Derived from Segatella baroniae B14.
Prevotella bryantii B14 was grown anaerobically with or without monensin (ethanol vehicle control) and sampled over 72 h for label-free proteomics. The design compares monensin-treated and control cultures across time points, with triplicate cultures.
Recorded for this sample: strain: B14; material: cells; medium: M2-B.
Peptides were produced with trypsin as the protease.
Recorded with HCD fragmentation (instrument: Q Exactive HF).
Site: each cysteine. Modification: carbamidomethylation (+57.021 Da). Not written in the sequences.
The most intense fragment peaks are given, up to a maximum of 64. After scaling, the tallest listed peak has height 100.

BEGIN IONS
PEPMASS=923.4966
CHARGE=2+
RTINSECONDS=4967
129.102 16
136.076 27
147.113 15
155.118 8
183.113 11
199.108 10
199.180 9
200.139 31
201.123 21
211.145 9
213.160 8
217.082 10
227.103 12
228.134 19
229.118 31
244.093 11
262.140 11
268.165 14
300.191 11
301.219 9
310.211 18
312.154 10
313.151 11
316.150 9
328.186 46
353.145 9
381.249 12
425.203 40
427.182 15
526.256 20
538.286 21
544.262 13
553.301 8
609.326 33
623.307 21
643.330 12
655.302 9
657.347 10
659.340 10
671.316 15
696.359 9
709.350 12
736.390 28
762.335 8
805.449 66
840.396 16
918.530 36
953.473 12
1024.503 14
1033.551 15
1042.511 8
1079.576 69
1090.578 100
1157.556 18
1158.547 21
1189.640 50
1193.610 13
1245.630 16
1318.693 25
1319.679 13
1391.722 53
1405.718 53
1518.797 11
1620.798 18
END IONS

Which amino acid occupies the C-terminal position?
K, lysine.

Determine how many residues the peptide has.
A total of 17 residues.

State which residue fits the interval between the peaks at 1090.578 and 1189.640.
The observed gap, 99.062, agrees with the residue mass of valine (V), 99.068.

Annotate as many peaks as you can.
147.113,y1
262.140,y2
425.203,y3
538.286,y4
609.326,y5
805.449,y7
918.530,y8
1033.551,y9
1090.578,y10
1189.640,y11
1318.693,y12
1405.718,y13
1518.797,y14
229.118,b2
328.186,b3
657.347,b6
129.102,y1-H2O
201.123,a2
300.191,a3
211.145,int LP
213.160,int VL
217.082,int SE
268.165,int PVA
310.211,int LPV
316.150,int SEV
381.249,int LPVA
659.340,int PVAIYD
136.076,Y immonium

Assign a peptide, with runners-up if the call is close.
IDVLSEVGDLPVAIYDK (0.99)
Another precursor seems to contribute: NLGGDPTNPFVIFDDVK [z=2] - b2 228.134, y5 623.307, b7 655.302, y6 736.390, y9 1079.576, y12 1391.722, y15 1620.798